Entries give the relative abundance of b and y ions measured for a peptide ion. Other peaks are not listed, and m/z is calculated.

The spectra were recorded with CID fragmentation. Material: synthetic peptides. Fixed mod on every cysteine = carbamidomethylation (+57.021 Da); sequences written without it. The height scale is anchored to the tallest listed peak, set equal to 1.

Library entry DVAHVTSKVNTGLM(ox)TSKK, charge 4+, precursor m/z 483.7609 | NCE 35
573.314 [1.00] "y16^3"
463.287 [0.23] "y4"
610.323 [0.15] "y5"
595.977 [0.11] "b17^3"
755.419 [0.11] "y14^2"
470.926 [0.10] "y13^3"
605.315 [0.10] "b12^2"
215.103 [0.08] "b2"
503.948 [0.08] "y14^3"
705.885 [0.07] "y13^2"
661.857 [0.06] "b13^2"
576.804 [0.06] "b11^2"
441.242 [0.05] "y8^2"
441.574 [0.05] "b13^3"
606.336 [0.05] "y17^3"
547.797 [0.05] "y10^2"
498.263 [0.05] "y9^2"
423.199 [0.04] "b4"
437.243 [0.04] "y12^3"
522.267 [0.03] "b5"
362.207 [0.03] "y6^2"
362.240 [0.03] "y3"
553.279 [0.03] "b16^3"
305.665 [0.03] "y5^2"
419.725 [0.03] "b8^2"
723.407 [0.03] "y6"
408.232 [0.02] "y11^3"
390.718 [0.02] "y7^2"
526.280 [0.02] "b10^2"
623.315 [0.02] "b6"
838.442 [0.02] "b8"
655.361 [0.02] "y12^2"
403.879 [0.02] "b12^3"
365.534 [0.01] "y10^3"
710.347 [0.01] "b7"
524.268 [0.01] "b15^3"
780.428 [0.01] "y7"
286.140 [0.01] "b3"
147.113 [0.01] "y1"
275.208 [0.01] "y2"
490.585 [0.01] "b14^3"
735.375 [0.01] "b14^2"
829.414 [0.01] "b16^2"
384.872 [0.01] "b11^3"
312.161 [0.01] "b6^2"
995.519 [0.01] "y9"
332.511 [0.01] "y9^3"
232.147 [0.01] "y4^2"
881.476 [0.01] "y8"
313.175 [0.01] "b9^3"
280.152 [0.01] "b8^3"
212.103 [0.01] "b4^2"
937.510 [0.01] "b9"
155.101 [0.01] "y4^3"
859.467 [0.01] "y16^2"
1094.587 [0.01] "y10"
893.462 [0.01] "b17^2"
1051.553 [0.01] "b10"
204.112 [0.01] "y5^3"

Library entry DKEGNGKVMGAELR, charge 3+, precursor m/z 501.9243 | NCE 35
630.822 [1.00] "y12^2"
545.304 [0.46] "y5"
676.345 [0.34] "y6"
388.210 [0.31] "y7^2"
288.203 [0.25] "y2"
566.301 [0.23] "y11^2"
480.234 [0.18] "b9^2"
608.785 [0.16] "b12^2"
414.714 [0.16] "b8^2"
775.413 [0.15] "y7"
488.283 [0.11] "y4"
729.353 [0.11] "b7"
544.236 [0.08] "b5"
544.264 [0.08] "b11^2"
373.172 [0.08] "b3"
175.119 [0.07] "y1"
244.129 [0.07] "b2"
417.246 [0.06] "y3"
338.676 [0.05] "y6^2"
537.790 [0.05] "y10^2"
430.193 [0.05] "b4"
209.126 [0.05] "y3^2"
452.258 [0.05] "y8^2"
601.258 [0.04] "b6"
828.421 [0.04] "b8"
665.327 [0.03] "b13^2"
187.090 [0.02] "b3^2"
365.180 [0.01] "b7^2"
273.156 [0.01] "y5^2"
301.132 [0.01] "b6^2"
959.461 [0.01] "b9"
903.508 [0.01] "y8"
960.530 [0.01] "y9"
1087.520 [0.01] "b11"

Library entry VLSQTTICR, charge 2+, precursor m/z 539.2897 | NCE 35
865.420 [1.00] "y7"
650.329 [0.74] "y5"
433.213 [0.30] "y7^2"
549.281 [0.27] "y4"
489.755 [0.27] "y8^2"
529.298 [0.24] "b5"
213.160 [0.23] "b2"
778.388 [0.20] "y6"
428.250 [0.17] "b4"
335.150 [0.15] "y2"
448.234 [0.13] "y3"
300.192 [0.09] "b3"
743.430 [0.06] "b7"
903.460 [0.03] "b8"
389.697 [0.03] "y6^2"
175.119 [0.03] "y1"
630.346 [0.03] "b6"
978.504 [0.02] "y8"
275.144 [0.01] "y4^2"

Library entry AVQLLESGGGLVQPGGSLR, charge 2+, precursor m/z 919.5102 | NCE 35
586.331 [1.00] "y6"
1124.631 [0.66] "b12"
714.389 [0.58] "y7"
1252.690 [0.50] "b13"
1025.563 [0.29] "b11"
813.458 [0.20] "y8"
1097.606 [0.08] "y12"
1040.585 [0.08] "y11"
1184.638 [0.08] "y13"
983.563 [0.07] "y10"
1313.681 [0.06] "y14"
855.457 [0.06] "b9"
654.382 [0.04] "b6"
926.542 [0.03] "y9"
741.414 [0.03] "b7"
798.436 [0.03] "b8"
834.457 [0.03] "y17^2"
525.340 [0.02] "b5"
1663.901 [0.02] "b18"
489.278 [0.02] "y5"
1426.765 [0.01] "y15"
412.255 [0.01] "b4"
1463.785 [0.01] "b16"
1349.742 [0.01] "b14"
432.257 [0.01] "y4"
1550.817 [0.01] "b17"
1539.849 [0.01] "y16"
299.171 [0.01] "b3"
375.235 [0.01] "y3"
1406.764 [0.01] "b15"
770.428 [0.01] "y16^2"
288.203 [0.01] "y2"
657.344 [0.01] "y14^2"
912.479 [0.01] "b10"
520.796 [0.01] "y11^2"

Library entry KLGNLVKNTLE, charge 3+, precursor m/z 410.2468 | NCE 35
541.340 [1.00] "b10^2"
148.060 [0.10] "y1"
484.798 [0.09] "b9^2"
352.203 [0.06] "y6^2"
604.330 [0.05] "y5"
526.335 [0.03] "b5"
313.205 [0.03] "b6^2"
625.403 [0.02] "b6"
299.208 [0.02] "b3"
476.235 [0.01] "y4"
550.819 [0.01] "y10^2"
703.398 [0.01] "y6"
263.671 [0.01] "b5^2"
261.145 [0.01] "y2"
302.669 [0.01] "y5^2"
242.186 [0.01] "b2"
434.274 [0.01] "b8^2"
413.251 [0.01] "b4"
377.253 [0.01] "b7^2"
207.129 [0.01] "b4^2"
753.498 [0.01] "b7"
465.766 [0.01] "y8^2"
150.108 [0.01] "b3^2"
494.277 [0.01] "y9^2"
867.541 [0.01] "b8"
968.589 [0.01] "b9"

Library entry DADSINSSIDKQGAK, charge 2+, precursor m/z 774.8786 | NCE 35
624.333 [1.00] "y12^2"
1047.543 [0.87] "y10"
717.365 [0.69] "y14^2"
531.325 [0.43] "y5"
933.500 [0.42] "y9"
681.847 [0.39] "y13^2"
846.468 [0.30] "y8"
646.352 [0.27] "y6"
759.436 [0.17] "y7"
524.275 [0.16] "y10^2"
580.817 [0.16] "y11^2"
389.130 [0.13] "b4"
1160.627 [0.11] "y11"
1402.645 [0.10] "b14"
1274.586 [0.09] "b12"
1018.432 [0.09] "b10"
403.230 [0.09] "y4"
275.171 [0.08] "y3"
616.257 [0.07] "b6"
502.214 [0.07] "b5"
703.289 [0.05] "b7"
1247.659 [0.05] "y12"
302.098 [0.05] "b3"
467.254 [0.04] "y9^2"
790.321 [0.03] "b8"
903.405 [0.03] "b9"
666.307 [0.03] "b13^2"
1331.607 [0.03] "b13"
573.767 [0.02] "b11^2"
380.222 [0.01] "y7^2"
1146.527 [0.01] "b11"
1362.686 [0.01] "y13"
637.797 [0.01] "b12^2"
218.150 [0.01] "y2"

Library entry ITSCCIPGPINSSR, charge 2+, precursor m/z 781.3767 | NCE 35
827.437 [1.00] "y8"
735.316 [0.24] "b6"
1100.552 [0.05] "y10"
940.521 [0.05] "y9"
622.232 [0.05] "b5"
674.311 [0.04] "y12^2"
730.384 [0.04] "y7"
673.363 [0.04] "y6"
463.226 [0.04] "y4"
1099.527 [0.03] "b10"
889.391 [0.02] "b8"
630.795 [0.02] "y11^2"
832.369 [0.02] "b7"
349.183 [0.01] "y3"
1347.614 [0.01] "y12"
1213.570 [0.01] "b11"
724.835 [0.01] "y13^2"
1387.634 [0.01] "b13"
1300.602 [0.01] "b12"
1260.582 [0.01] "y11"
462.202 [0.01] "b4"
262.151 [0.01] "y2"
986.443 [0.01] "b9"
576.310 [0.01] "y5"
414.222 [0.01] "y8^2"
302.171 [0.01] "b3"
550.779 [0.01] "y10^2"
1448.662 [0.01] "y13"

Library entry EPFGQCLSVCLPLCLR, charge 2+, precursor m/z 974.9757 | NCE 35
658.370 [1.00] "y5"
931.485 [0.61] "y7"
1117.586 [0.44] "y9"
771.455 [0.23] "y6"
1030.554 [0.21] "y8"
1390.700 [0.17] "y11"
1230.670 [0.13] "y10"
1291.581 [0.09] "b11"
861.928 [0.08] "y14^2"
448.234 [0.06] "y3"
1018.466 [0.04] "b9"
788.394 [0.03] "y13^2"
832.366 [0.03] "b7"
910.454 [0.02] "y15^2"
1575.780 [0.02] "y13"
919.398 [0.02] "b8"
1178.497 [0.02] "b10"
561.318 [0.02] "y4"
695.854 [0.01] "y11^2"
1501.718 [0.01] "b13"
759.883 [0.01] "y12^2"
559.251 [0.01] "b5"
559.296 [0.01] "y9^2"
288.203 [0.01] "y2"
719.282 [0.01] "b6"
431.193 [0.01] "b4"
1774.833 [0.01] "b15"
1518.759 [0.01] "y12"
1722.849 [0.01] "y14"
1661.748 [0.01] "b14"
374.171 [0.01] "b3"
1388.634 [0.01] "b12"

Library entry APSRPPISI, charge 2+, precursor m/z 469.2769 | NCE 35
433.758 [1.00] "y8^2"
719.420 [0.85] "b7"
403.730 [0.68] "b8^2"
219.134 [0.48] "y2"
412.230 [0.44] "b4"
769.457 [0.39] "y7"
526.324 [0.37] "y5"
360.214 [0.19] "b7^2"
806.452 [0.13] "b8"
169.097 [0.08] "b2"
682.425 [0.05] "y6"
866.509 [0.03] "y8"
303.672 [0.03] "b6^2"
429.271 [0.03] "y4"
256.129 [0.02] "b3"
385.232 [0.02] "y7^2"
509.283 [0.01] "b5"
606.336 [0.01] "b6"
255.145 [0.01] "b5^2"
332.218 [0.01] "y3"
132.102 [0.01] "y1"